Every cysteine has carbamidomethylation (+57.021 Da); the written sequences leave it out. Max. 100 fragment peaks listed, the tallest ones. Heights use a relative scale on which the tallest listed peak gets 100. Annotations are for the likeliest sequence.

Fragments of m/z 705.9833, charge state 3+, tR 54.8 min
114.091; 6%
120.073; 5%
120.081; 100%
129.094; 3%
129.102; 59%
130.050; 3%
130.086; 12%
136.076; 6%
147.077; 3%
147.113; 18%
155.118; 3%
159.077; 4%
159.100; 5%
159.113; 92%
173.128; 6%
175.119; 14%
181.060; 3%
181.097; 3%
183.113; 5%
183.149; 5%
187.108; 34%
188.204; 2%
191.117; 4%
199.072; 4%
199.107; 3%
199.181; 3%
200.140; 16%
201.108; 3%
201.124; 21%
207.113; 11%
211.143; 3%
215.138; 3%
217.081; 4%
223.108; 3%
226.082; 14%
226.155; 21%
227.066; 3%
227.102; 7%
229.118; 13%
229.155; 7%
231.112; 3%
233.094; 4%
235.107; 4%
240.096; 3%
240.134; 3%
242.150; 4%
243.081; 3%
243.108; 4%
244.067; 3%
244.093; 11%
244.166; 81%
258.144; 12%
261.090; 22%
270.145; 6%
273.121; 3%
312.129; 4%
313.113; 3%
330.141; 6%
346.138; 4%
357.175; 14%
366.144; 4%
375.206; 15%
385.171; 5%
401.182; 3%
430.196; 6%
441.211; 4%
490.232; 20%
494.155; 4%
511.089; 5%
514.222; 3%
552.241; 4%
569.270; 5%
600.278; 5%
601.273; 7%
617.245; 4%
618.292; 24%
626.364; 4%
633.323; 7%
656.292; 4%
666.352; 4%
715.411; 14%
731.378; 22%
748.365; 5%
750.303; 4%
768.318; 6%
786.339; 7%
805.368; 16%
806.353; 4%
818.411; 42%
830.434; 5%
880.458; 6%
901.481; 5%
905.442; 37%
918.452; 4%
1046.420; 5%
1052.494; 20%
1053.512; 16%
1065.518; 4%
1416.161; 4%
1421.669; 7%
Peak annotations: 147.113 [y1]; 244.166 [y2]; 375.206 [y3]; 490.232 [y4]; 618.292 [y5]; 731.378 [y6]; 818.411 [y7]; 905.442 [y8]; 187.108 [b2]; 258.144 [b3]; 129.102 [y1-H2O]; 130.086 [y1-NH3]; 226.155 [y2-H2O]; 600.278 [y5-H2O]; 240.134 [b3-H2O]; 441.211 [b5-H2O]; 569.270 [b6-H2O]; 1046.420 [b10-NH3]; 159.113 [a2]; 159.077 [AS internal]; 173.128 [SL-CO internal]; 183.113 [SL-H2O internal]; 199.072 [SE-H2O internal]; 201.124 [SL internal]; 207.113 [FS-CO internal]; 217.081 [SE internal]; 233.094 [EM-CO internal]; 235.107 [FS internal]; 242.150 [LQ internal]; 243.081 [EM-H2O internal]; 243.108 [NQ internal]; 244.093 [QD internal]; 261.090 [EM internal]; 273.121 [ASN internal]; 312.129 [SNQ-H2O internal]; 330.141 [SNQ internal]; 357.175 [LQD internal]; 120.081 [Imm-F]
ID: SVASNQSEMEFSSLQDMPK selected as M+1
Chance of being right: 90%
Modifications: none
Molecular formula: C87H139N23O34S2
Theoretical neutral mass: 2113.9296 Da
Bond coverage: 10 of 18
From protein: Cell cycle and apoptosis regulator protein 2 (CCAR2, Q8N163)
Residues: 675-693
Protein's organism: Homo sapiens
Precursor neutral mass: 2114.928 Da (M+1 peak)

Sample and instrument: The sample comes from Homo sapiens. Protease: trypsin. The spectra were recorded with HCD fragmentation.